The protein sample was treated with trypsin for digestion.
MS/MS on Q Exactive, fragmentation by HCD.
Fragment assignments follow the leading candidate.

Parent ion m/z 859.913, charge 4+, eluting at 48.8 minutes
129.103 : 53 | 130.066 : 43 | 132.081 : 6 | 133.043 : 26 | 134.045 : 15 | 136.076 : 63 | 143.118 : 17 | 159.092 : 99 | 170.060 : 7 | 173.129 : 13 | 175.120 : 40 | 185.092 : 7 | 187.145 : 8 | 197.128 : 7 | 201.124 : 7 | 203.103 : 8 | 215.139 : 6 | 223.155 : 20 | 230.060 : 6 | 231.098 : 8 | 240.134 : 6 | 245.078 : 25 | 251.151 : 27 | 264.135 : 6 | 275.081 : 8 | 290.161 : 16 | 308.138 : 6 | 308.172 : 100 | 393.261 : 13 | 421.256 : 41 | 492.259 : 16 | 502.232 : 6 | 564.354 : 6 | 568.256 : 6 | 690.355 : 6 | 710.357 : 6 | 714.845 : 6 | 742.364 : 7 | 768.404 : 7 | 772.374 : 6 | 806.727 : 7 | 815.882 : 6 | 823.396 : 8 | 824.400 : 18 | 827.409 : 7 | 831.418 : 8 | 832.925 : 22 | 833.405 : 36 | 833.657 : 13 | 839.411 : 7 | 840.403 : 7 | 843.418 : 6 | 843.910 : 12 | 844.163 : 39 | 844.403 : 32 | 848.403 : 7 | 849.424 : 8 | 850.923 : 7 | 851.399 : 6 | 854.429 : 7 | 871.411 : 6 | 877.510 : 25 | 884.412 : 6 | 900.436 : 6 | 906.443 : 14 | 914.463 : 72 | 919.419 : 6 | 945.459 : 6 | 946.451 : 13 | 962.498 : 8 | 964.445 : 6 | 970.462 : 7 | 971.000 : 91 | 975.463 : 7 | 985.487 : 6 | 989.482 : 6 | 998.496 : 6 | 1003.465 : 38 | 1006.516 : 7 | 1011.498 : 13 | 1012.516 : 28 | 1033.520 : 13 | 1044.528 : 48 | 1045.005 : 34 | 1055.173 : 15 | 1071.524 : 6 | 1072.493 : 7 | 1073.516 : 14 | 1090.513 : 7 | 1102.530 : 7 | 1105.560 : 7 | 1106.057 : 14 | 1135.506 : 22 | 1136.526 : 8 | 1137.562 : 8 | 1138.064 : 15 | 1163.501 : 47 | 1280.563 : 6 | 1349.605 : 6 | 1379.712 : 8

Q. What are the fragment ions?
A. 133.043 -> a1, 136.076 -> Imm-Y, 159.092 -> Imm-W, 175.120 -> y1, 275.081 -> b2, 502.232 -> b9(2+), 564.354 -> y4, 690.355 -> y11(2+), 768.404 -> y12(2+), 824.400 -> y13-17(2+), 832.925 -> y13(2+), 843.910 -> precursor-64(4+), 844.163 -> precursor-64(4+) 13C, 914.463 -> y14(2+), 946.451 -> b8, 962.498 -> y15-17(2+), 971.000 -> y15(2+), 1003.465 -> b9, 1044.528 -> y16(2+), 1105.560 -> y17-64(2+), 1106.057 -> y17-64(2+) 13C, 1135.506 -> a10, 1137.562 -> y17(2+), 1138.064 -> y17(2+) 13C, 1163.501 -> b10, 1280.563 -> b20(2+), 1379.712 -> y11

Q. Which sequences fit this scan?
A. C(+57.02)NSIRVESGC(+57.02)WM(+15.99)LYERPNYQGQQYLLR
Probability correct: 99%